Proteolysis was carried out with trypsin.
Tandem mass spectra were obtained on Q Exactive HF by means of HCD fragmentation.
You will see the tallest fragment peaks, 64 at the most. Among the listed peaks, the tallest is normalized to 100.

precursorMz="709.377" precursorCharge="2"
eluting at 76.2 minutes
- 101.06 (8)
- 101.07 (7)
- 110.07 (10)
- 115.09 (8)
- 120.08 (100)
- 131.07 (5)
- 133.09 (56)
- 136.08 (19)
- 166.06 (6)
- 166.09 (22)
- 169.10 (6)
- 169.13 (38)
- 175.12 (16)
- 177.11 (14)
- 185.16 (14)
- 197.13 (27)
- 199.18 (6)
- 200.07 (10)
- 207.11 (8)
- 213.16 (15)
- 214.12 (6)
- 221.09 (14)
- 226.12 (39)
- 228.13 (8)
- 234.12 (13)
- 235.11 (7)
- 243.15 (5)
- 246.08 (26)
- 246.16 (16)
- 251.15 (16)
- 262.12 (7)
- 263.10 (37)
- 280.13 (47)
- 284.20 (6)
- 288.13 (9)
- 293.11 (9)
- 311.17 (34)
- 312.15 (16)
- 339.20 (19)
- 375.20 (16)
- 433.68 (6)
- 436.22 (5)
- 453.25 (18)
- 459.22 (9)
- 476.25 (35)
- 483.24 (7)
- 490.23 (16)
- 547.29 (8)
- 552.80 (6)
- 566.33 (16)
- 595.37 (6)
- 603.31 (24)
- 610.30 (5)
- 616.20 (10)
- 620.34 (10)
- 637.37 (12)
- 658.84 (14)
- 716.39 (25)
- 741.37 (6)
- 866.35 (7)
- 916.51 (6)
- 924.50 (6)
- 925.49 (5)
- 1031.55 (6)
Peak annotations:
166.09: y1 +F
280.13: y2 +N
476.25: y4 +PV
547.29: y5 +A
262.12: y2-H2O
263.10: y2-NH3
459.22: y4-NH3
288.13: b3-H2O
741.37: b7-NH3
924.50: b9-H2O
925.49: b9-NH3
311.17: int. PVN
339.20: int. PQL
453.25: int. PQLN
566.33: int. PQLNL
637.37: int. PQLNLA
101.07: Q immonium
120.08: F immonium
Sequence: GTFPQLNLAPVNF (prob. 85%)
Modified residues: none; Elemental formula: C67H100N16O18; Calculated mass: 1416.7402 Da; Backbone bonds with an ion: 4 of 12; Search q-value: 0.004; Cleavage: one end was not made by the enzyme; Residues the ladder does not order: G1-L8, P10-V11